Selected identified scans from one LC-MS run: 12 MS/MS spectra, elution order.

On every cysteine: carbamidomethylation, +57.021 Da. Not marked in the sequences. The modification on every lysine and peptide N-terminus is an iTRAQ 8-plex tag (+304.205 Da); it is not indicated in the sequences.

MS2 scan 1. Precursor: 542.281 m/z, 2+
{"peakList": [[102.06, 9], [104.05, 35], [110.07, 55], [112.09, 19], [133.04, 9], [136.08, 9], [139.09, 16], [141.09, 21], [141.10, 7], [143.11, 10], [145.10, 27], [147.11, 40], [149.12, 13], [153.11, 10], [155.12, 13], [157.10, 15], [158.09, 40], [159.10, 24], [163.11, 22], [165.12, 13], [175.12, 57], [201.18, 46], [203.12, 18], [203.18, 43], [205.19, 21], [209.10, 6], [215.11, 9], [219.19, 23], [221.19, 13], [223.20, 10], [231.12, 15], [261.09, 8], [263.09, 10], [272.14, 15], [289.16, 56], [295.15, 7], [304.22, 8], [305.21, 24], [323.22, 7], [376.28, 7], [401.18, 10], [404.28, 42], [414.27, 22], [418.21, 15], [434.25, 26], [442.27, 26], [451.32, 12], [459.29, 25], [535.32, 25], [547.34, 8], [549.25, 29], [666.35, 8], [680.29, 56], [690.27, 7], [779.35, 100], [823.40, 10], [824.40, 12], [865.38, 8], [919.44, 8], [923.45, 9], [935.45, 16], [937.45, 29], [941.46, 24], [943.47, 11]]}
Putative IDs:
  VMMEGGR 95%
Elemental formula: C37[13C]7H78N13[15N]O13S2
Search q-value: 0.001
Measured neutral mass: 1082.547 Da
Peak identities:
E immonium 102.06
M immonium 104.05
R-NH3 immonium 112.09
y1-NH3 158.09
y1 175.12
y2-NH3 215.11
y3-NH3 272.14
y3 289.16
cleaved tag 305.21
a1 376.28
y4-NH3 401.18
b1 404.28
y4 418.21
b2 535.32
y5 549.25
b3 666.35
y6 680.29

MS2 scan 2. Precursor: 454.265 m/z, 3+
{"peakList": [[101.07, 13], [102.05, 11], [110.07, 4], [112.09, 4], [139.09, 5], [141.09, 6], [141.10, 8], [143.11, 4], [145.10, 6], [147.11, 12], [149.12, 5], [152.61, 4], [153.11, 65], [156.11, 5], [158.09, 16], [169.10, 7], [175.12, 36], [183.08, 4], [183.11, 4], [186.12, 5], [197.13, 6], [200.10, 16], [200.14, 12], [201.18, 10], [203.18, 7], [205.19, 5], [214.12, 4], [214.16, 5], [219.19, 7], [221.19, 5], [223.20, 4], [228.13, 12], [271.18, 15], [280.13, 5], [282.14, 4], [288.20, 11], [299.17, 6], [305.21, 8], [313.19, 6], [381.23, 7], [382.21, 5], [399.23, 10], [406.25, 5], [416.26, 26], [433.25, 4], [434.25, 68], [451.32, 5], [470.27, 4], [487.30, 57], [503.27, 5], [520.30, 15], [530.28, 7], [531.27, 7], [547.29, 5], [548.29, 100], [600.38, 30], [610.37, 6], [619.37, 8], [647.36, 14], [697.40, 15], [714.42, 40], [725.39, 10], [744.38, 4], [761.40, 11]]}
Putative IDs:
  ENVNLAQIR 99%
Elemental formula: C51[13C]7H101N18[15N]O18
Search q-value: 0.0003
Measured neutral mass: 1359.773 Da
Peak identities:
Q immonium 101.07
E immonium 102.05
R-NH3 immonium 112.09
y1-NH3 158.09
y1 175.12
internal NV-CO 186.12
internal AQ 200.10
internal NL-CO 200.14
internal NV 214.12
internal NL 228.13
y2-NH3 271.18
y2 288.20
internal NLA 299.17
internal LAQ 313.19
y3-NH3 399.23
y3 416.26
b1 434.25
y4-NH3 470.27
y4 487.30
a2 520.30
b2-H2O 530.28
b2-NH3 531.27
b2 548.29
y5 600.38
a3 619.37
b3 647.36
y6-NH3 697.40
y6 714.42
b4-NH3 744.38
b4 761.40

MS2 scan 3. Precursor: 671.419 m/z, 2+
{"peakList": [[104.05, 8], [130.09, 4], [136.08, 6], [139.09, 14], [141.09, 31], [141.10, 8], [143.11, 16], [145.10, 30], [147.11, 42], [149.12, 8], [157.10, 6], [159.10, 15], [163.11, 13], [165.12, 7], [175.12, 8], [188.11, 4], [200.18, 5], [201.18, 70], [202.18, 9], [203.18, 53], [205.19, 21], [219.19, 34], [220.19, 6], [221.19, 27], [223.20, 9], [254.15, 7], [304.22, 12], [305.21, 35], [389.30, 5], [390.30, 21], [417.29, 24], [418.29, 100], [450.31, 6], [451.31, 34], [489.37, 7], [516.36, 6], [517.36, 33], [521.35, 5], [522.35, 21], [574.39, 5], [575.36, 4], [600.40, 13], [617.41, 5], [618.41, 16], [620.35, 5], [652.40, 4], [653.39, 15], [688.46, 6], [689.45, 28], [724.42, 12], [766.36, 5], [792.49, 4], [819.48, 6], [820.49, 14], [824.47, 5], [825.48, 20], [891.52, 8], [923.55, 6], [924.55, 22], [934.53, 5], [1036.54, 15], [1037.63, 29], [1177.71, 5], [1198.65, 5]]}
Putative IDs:
  IVTAMAK 99%
Elemental formula: C46[13C]14H108N14[15N]2O15S
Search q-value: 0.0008
Measured neutral mass: 1340.823 Da
Peak identities:
M immonium 104.05
cleaved tag 305.21
a1 390.30
b1 418.29
y1 451.31
a2 489.37
b2 517.36
y2 522.35
b3-H2O 600.40
b3 618.41
y3 653.39
b4 689.45
y4 724.42
a5 792.49
b5 820.49
y5 825.48
b6 891.52
y6 924.55

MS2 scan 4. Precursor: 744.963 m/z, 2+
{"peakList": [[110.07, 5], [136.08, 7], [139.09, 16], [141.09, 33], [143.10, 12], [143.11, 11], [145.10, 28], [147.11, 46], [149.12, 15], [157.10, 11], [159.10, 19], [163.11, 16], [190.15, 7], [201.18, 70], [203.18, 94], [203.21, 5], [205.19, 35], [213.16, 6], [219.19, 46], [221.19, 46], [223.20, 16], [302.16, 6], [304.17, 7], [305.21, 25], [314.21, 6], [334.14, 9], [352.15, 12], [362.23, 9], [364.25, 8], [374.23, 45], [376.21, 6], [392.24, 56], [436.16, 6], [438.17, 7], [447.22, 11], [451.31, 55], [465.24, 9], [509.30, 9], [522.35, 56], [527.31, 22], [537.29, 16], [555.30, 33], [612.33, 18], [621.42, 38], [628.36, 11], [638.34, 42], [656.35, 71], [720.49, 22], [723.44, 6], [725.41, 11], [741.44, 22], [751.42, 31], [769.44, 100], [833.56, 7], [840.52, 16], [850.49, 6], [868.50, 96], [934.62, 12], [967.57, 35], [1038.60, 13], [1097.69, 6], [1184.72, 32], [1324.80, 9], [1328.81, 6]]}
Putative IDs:
  SYTLVVAK 99%
Elemental formula: C55[13C]14H117N15[15N]2O18
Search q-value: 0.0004
Measured neutral mass: 1487.911 Da
Peak identities:
Y immonium 136.08
internal LV 213.16
cleaved tag 305.21
internal TLV 314.21
a1 364.25
b1 392.24
y1 451.31
y2 522.35
a2 527.31
b2-H2O 537.29
b2 555.30
y3 621.42
a3 628.36
b3-H2O 638.34
b3 656.35
y4 720.49
a4 741.44
b4-H2O 751.42
b4 769.44
y5 833.56
b5-H2O 850.49
b5 868.50
y6 934.62
b6 967.57
b7 1038.60
y7 1097.69

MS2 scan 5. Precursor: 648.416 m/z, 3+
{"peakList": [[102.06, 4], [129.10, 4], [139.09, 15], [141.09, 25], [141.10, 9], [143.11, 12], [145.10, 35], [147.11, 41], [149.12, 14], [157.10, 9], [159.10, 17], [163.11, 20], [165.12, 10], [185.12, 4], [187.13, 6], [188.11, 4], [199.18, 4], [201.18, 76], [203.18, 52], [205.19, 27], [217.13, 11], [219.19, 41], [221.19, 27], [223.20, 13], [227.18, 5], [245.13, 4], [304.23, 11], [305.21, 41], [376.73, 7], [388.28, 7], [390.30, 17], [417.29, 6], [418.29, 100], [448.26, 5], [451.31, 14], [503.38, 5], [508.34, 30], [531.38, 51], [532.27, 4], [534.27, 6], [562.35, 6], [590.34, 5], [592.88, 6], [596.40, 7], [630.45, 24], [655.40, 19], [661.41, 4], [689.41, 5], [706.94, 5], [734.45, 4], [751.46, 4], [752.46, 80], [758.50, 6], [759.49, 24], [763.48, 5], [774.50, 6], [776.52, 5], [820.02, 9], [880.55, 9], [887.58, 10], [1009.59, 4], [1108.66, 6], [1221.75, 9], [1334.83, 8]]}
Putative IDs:
  IIVEKPFGK 99%
Elemental formula: C71[13C]21H155N20[15N]3O21
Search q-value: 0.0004
Protein's organism: Capra hircus
Measured neutral mass: 1942.226 Da
Peak identities:
E immonium 102.06
cleaved tag 305.21
y4 2+ 376.73
a1 390.30
b1 418.29
y1 451.31
a2 503.38
y2 508.34
b2 531.38
y5 2+ 592.88
b5 2+ 596.40
b3 630.45
y3 655.40
internal VEK 661.41
y7 2+ 706.94
y4-H2O 734.45
y4 752.46
b4 759.49
y8 2+ 763.48

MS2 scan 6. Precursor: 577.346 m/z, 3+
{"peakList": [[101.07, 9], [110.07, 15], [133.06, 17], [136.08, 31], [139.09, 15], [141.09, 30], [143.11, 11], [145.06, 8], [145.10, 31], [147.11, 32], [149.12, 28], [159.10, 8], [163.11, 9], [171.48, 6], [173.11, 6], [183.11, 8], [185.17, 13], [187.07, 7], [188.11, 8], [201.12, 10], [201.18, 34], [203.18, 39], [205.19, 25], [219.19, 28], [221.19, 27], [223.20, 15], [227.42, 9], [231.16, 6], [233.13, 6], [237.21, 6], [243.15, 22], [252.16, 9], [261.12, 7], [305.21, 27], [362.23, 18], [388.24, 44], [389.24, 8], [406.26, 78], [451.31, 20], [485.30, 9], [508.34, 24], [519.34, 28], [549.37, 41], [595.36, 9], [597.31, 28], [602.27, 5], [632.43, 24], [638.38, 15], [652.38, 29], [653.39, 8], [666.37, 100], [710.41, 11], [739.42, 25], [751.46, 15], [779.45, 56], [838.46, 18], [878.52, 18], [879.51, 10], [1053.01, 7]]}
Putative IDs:
  TPYIVLSGSGK 99%
Elemental formula: C65[13C]14H132N18[15N]2O22
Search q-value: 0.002
Measured neutral mass: 1729.016 Da
Peak identities:
Y immonium 136.08
cleaved tag 305.21
b1 406.26
y1 451.31
b2-H2O 485.30
y2 508.34
y3 595.36
a3 638.38
y4 652.38
b3 666.37
y5 739.42
a4 751.46
b4 779.45
b5 878.52

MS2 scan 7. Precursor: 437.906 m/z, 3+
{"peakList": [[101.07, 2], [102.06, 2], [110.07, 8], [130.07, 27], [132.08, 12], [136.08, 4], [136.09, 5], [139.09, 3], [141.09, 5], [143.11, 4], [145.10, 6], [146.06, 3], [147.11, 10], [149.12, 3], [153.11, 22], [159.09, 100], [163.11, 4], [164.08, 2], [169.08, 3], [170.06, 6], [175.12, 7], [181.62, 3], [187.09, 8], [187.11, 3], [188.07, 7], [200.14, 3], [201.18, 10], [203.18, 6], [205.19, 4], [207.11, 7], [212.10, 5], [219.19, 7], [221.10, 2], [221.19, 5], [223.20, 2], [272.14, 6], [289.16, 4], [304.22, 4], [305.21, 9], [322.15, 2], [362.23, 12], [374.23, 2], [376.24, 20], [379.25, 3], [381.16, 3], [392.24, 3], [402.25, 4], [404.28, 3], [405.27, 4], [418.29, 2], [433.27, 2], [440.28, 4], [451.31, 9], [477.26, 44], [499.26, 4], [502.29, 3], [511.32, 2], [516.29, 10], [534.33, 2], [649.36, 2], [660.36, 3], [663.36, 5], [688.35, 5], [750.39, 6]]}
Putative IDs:
  AWSFNINR 99%
Elemental formula: C53[13C]7H90N17[15N]O15
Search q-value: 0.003
Measured neutral mass: 1310.696 Da
Peak identities:
W immonium 159.09
y1 175.12
y2-NH3 272.14
y2 289.16
b1 376.24
y3 402.25
y4-NH3 499.26
y4 516.29
a2 534.33
b3 649.36
y5 663.36
y6 750.39

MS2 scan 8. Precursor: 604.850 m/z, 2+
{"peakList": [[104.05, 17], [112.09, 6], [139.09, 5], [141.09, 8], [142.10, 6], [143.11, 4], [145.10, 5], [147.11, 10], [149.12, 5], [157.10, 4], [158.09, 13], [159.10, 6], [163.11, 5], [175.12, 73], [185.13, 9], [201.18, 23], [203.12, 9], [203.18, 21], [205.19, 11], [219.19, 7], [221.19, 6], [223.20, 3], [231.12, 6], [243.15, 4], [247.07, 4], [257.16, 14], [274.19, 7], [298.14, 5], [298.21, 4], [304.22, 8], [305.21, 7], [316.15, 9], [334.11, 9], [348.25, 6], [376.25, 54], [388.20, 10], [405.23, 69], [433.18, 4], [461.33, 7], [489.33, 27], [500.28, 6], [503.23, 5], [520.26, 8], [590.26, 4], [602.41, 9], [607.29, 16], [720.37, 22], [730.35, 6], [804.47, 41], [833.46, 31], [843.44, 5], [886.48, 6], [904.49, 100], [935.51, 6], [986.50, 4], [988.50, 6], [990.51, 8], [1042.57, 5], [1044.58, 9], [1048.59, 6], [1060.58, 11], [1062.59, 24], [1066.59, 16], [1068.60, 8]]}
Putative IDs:
  ALLSDMVR 99%
Elemental formula: C45[13C]7H93N14[15N]O15S
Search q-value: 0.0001
Measured neutral mass: 1207.685 Da
Peak identities:
M immonium 104.05
R-NH3 immonium 112.09
y1-NH3 158.09
y1 175.12
internal MV-CO 203.12
internal MV 231.12
internal DM 247.07
y2-NH3 257.16
y2 274.19
internal LSD-H2O 298.14
internal LSD 316.15
internal SDM 334.11
a1 348.25
b1 376.25
y3-NH3 388.20
y3 405.23
internal SDMV 433.18
a2 461.33
b2 489.33
y4-NH3 503.23
y4 520.26
y5-NH3 590.26
b3 602.41
y5 607.29
y6 720.37
b5 804.47
y7 833.46
b6 935.51

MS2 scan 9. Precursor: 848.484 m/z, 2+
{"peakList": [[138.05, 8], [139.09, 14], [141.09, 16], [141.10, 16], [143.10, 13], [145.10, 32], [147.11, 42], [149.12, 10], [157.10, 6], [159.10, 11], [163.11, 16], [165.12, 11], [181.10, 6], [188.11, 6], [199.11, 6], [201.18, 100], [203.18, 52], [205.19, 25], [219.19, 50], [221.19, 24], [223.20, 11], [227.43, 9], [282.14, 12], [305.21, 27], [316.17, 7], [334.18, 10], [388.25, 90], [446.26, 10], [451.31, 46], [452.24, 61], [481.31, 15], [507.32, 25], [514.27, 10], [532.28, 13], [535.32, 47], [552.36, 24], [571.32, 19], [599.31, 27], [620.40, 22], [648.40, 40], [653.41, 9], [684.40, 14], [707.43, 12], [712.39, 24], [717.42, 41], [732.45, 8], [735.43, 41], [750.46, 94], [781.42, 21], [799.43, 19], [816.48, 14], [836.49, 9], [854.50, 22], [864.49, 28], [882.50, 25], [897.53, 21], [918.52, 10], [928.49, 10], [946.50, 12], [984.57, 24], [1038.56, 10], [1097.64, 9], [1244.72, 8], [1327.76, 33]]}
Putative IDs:
  M[+15.9949]FLSFPTTK 99%
Elemental formula: C65[13C]14H126N16[15N]2O20S
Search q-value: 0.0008
Measured neutral mass: 1694.953 Da
Peak identities:
cleaved tag 305.21
y1 451.31
b1 452.24
b2-CH4SO 535.32
y2 552.36
a2 571.32
b2 599.31
b3-CH4SO 648.40
y3 653.41
a3 684.40
b3 712.39
y4-H2O 732.45
b4-CH4SO 735.43
y4 750.46
b4-H2O 781.42
b4 799.43
prec-CH4SO 2+ 816.48
b5-CH4SO 882.50
y5 897.53
b5-H2O 928.49
b5 946.50
y6 984.57
y7 1097.64
y8 1244.72

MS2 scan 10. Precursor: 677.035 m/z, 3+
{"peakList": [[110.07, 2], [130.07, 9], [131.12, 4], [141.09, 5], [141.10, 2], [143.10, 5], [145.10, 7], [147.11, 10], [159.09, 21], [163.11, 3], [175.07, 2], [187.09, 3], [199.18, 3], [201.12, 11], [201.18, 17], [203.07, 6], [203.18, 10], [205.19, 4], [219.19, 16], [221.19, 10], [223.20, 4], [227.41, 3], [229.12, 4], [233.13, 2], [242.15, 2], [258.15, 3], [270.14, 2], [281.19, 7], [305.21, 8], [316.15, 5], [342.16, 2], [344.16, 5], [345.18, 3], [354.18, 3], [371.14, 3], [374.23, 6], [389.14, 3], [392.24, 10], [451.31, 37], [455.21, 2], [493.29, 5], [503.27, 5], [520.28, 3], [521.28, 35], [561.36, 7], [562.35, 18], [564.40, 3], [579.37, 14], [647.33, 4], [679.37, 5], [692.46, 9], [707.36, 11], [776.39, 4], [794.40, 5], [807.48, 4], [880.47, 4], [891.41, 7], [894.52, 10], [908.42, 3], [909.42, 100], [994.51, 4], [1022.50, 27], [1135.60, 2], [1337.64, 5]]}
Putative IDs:
  SEWSDLLSDLQK 99%
Elemental formula: C76[13C]14H145N21[15N]2O29
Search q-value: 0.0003
Measured neutral mass: 2028.083 Da
Peak identities:
W immonium 159.09
internal SD-CO 175.07
internal LS 201.12
internal SD 203.07
internal DL 229.12
cleaved tag 305.21
internal SDL 316.15
internal WSD-H2O 371.14
internal WSD 389.14
b1 392.24
y1 451.31
a2 493.29
b2-H2O 503.27
b2 521.28
y2-H2O 561.36
y2-NH3 562.35
y2 579.37
a3 679.37
y3 692.46
b3 707.36
b4-H2O 776.39
b4 794.40
y4 807.48
b5-H2O 891.41
y5 894.52
b5 909.42
a6 994.51
b6 1022.50
b7 1135.60
b9 1337.64

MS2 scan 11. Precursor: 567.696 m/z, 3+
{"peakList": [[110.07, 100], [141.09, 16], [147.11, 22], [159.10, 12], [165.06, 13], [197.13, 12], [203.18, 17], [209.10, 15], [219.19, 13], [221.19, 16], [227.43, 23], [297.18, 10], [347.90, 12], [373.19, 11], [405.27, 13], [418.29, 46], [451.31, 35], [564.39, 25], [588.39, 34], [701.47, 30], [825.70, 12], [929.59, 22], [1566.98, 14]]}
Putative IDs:
  ILGLLDAHLK 99%
Elemental formula: C65[13C]14H137N19[15N]2O19
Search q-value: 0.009
Measured neutral mass: 1700.066 Da
Peak identities:
H immonium 110.07
b1 418.29
y1 451.31
y2 564.39
b3 588.39
b4 701.47
b6 929.59

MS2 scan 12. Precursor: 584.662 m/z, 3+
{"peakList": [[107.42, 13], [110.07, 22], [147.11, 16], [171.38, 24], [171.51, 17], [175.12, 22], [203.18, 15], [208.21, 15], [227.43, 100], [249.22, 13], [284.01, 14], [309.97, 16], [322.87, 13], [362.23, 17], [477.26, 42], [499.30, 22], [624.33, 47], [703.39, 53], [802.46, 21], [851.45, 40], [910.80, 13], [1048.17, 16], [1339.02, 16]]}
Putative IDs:
  GDFLNVVGFPLNR 99%
Elemental formula: C74[13C]7H126N21[15N]O21
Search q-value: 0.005
Measured neutral mass: 1750.964 Da
Peak identities:
y1 175.12
b1 362.23
b2 477.26
y4 499.30
b3 624.33
y6 703.39
y7 802.46
b5 851.45

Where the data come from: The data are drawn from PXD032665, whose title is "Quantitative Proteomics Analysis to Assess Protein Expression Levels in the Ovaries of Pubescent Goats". The material is from Capra hircus. Experimental condition: strain: Anhui white goat; material: ovary; itraq mix: prepubertal and pubertal ovaries. The proteins were cleaved with trypsin. Spectrometer: Q Exactive HF.